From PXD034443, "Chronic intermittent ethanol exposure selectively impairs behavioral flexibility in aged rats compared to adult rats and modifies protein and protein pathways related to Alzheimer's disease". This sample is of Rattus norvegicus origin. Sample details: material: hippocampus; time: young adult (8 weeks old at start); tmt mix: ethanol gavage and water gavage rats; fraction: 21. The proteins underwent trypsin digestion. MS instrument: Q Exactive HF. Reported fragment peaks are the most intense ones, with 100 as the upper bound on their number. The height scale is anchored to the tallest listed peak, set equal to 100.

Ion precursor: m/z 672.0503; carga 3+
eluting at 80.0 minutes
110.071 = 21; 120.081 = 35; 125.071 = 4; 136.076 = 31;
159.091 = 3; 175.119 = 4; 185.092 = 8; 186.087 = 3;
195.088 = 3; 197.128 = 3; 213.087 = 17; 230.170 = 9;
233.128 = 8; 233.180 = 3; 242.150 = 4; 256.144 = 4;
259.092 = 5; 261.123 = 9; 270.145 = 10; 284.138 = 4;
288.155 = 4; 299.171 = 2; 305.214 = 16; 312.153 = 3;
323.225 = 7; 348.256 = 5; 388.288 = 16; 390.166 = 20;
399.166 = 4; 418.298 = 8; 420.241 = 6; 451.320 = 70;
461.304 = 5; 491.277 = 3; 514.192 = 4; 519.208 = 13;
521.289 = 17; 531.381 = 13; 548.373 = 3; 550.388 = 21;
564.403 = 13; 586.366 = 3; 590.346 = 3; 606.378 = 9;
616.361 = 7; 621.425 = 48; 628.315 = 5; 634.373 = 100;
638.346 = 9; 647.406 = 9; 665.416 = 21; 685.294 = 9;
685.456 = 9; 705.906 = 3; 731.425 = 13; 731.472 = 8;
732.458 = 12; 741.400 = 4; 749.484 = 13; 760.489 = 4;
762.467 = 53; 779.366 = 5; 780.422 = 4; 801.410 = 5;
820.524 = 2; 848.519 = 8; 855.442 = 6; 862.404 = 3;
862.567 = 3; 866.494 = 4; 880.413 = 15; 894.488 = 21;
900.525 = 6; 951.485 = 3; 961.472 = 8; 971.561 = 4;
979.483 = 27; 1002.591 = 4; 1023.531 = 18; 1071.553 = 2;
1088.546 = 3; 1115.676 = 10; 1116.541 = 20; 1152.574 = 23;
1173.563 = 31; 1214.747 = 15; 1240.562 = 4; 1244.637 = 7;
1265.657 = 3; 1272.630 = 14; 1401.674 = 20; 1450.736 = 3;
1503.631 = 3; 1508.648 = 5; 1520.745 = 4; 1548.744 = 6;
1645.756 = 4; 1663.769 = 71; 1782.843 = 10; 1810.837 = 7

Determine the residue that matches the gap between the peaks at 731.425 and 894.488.
A difference of 163.063 is observed; it matches tyrosine (Y), residue mass 163.063.

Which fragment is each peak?
y1 +K[TMTpro] = 451.320, y2 +L = 564.403, y3 +G = 621.425, y4 +Q = 749.484, y5 +L = 862.567, b1 +[TMTpro]-D = 420.241, b2 +T = 521.289, b3 +L = 634.373, b4 +P = 731.425, b5 +Y = 894.488, b6 +E = 1023.531, b7 +E = 1152.574, b8 +L = 1265.657, b10 +QG = 1450.736, y4-H2O = 731.472, y4-NH3 = 732.458, b3-H2O = 616.361, a3 = 606.378, a5 = 866.494, LQG internal = 299.171, PYE internal = 390.166, PYEE internal = 519.208, imm Y = 136.076, tag ion = 305.214

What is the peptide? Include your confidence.
[TMTpro]-DTLPYEELQGLK[TMTpro]
Posterior probability: 99%
Other possibilities: none close

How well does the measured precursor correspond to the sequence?
Calculation gives m/z 672.0499, hence an error of +0.6 ppm.

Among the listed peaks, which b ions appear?
b1, b2, b3, b4, b5, b6, b7, b8 and b10.

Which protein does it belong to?
Serine/threonine-protein kinase Nek9 (Nek9, A0A8I6AQL7), residues 840 to 851.

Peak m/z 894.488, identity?
Identity of m/z 894.488: b5 - the first 5 residues (DTLPY), charge 1+.